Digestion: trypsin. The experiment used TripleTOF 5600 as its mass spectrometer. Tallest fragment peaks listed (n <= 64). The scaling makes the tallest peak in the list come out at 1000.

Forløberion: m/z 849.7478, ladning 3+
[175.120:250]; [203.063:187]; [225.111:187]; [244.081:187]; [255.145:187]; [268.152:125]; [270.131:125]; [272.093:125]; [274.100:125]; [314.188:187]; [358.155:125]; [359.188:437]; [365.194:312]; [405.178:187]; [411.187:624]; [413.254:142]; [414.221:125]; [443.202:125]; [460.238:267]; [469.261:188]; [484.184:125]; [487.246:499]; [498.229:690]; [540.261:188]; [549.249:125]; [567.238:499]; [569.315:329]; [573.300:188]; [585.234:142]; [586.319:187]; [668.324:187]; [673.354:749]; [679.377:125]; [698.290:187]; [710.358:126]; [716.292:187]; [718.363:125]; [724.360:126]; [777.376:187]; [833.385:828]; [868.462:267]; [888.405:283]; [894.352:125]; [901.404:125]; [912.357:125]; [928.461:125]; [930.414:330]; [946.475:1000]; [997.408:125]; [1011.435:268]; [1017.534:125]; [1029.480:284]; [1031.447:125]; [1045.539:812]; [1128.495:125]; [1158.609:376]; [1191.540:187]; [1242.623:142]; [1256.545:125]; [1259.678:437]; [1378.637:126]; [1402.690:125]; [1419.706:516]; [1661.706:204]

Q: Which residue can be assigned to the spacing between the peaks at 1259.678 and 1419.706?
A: Delta = 160.028; match: cysteine (C) with carbamidomethylation (residue mass 160.031).

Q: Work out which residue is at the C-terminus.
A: That is arginine (R).

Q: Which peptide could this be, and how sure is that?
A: (pyro)-QLADSSMDVVVC(cam)TLVLC(cam)SVQSPR, 99%

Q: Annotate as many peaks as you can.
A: y1 175.120, y2-NH3 255.145, b4 411.187, b5 498.229, b6-H2O 567.238, y6 673.354, b7-H2O 698.290, y12++ 710.358, b7 716.292, y7 833.385, y8-H2O 928.461, y8 946.475, b10-H2O 1011.435, y9 1045.539, y10 1158.609, y11 1259.678, y12-NH3 1402.690, y12 1419.706

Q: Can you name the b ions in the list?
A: b4, b5 and b7.

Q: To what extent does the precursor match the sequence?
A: That is an error of +1.4 ppm, since the calculated m/z is 849.7466.

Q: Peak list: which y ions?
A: y1, y6, y7, y8, y9, y10, y11 and y12.

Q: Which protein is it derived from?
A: Thiol S-methyltransferase TMT1B (Tmt1b, Q9DD20), residues 132 to 154.